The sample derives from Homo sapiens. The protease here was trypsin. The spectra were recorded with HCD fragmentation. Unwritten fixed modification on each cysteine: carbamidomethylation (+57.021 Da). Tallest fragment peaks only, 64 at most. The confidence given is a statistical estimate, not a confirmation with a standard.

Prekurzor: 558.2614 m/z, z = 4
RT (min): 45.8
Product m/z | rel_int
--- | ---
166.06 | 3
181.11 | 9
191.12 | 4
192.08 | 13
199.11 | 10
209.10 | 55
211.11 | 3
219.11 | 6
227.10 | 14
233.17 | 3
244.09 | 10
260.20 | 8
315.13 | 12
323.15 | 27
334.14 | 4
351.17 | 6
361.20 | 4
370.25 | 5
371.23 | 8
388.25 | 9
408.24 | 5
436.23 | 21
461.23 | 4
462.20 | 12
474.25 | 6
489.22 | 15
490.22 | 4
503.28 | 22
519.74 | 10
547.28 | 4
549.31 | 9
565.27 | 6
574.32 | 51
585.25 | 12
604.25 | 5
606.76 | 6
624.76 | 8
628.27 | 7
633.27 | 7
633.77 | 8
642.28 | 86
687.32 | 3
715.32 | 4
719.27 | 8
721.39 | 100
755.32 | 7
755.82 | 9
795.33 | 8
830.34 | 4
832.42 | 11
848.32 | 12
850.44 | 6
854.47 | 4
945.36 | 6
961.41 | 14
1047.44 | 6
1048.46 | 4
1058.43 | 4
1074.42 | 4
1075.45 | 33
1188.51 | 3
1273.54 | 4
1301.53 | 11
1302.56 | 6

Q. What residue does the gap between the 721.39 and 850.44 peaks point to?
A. gap=129.05; residue=glutamate (E); residue mass=129.04

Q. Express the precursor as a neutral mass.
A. Take the m/z, subtract 1.00728, multiply what remains by 4, and you get 2229.016 Da.

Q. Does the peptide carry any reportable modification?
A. No, none to report.

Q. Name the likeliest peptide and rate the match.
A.
- AHNIEDDSRMNPEFADQIK (prob. 0.99)

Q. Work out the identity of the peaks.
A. 181.11 is a2; 191.12 is FA-CO internal; 199.11 is PE-CO internal; 209.10 is b2; 219.11 is FA internal; 227.10 is PE internal; 244.09 is DQ internal; 260.20 is y2; 315.13 is ADQ internal; 323.15 is b3; 334.14 is FAD internal; 361.20 is y6²⁺; 370.25 is y3-H2O; 371.23 is y3-NH3; 388.25 is y3; 408.24 is a4; 436.23 is b4; 462.20 is FADQ internal; 474.25 is y8²⁺; 489.22 is SRMN internal; 503.28 is y4; 519.74 is b9²⁺; 565.27 is b5; 574.32 is y5; 585.25 is b10²⁺; 633.27 is b11-H2O²⁺; 633.77 is b11-NH3²⁺; 642.28 is b11²⁺; 721.39 is y6; 755.32 is b13²⁺; 755.82 is b13²⁺ 13C; 795.33 is b7; 832.42 is y7-H2O; 850.44 is y7

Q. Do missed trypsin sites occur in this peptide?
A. 1 skipped, after R9.

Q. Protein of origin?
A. ERC protein 2 (ERC2, O15083), residues 688 to 706.